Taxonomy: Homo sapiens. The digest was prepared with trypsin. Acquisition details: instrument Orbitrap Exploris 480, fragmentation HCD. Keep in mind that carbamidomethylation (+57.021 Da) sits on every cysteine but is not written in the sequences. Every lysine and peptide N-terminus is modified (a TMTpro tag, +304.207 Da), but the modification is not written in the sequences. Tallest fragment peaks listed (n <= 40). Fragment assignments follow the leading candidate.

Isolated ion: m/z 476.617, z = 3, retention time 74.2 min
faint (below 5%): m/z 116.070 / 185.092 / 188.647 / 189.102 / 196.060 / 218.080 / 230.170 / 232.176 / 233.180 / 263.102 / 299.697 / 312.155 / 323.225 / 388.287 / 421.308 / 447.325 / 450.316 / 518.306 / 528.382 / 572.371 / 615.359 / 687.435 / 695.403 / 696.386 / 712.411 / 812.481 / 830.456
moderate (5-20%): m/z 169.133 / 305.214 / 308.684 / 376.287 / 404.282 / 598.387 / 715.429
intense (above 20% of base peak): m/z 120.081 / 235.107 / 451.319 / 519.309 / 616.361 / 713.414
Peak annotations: 451.319: y_1; 812.481: y_4; 519.309: b_2; 616.361: b_3; 305.214: cleaved tag
Candidates:
1. DVPTYPK (0.40)
2. VAPEEFK (0.10)
More than one sequence is compatible with the scan.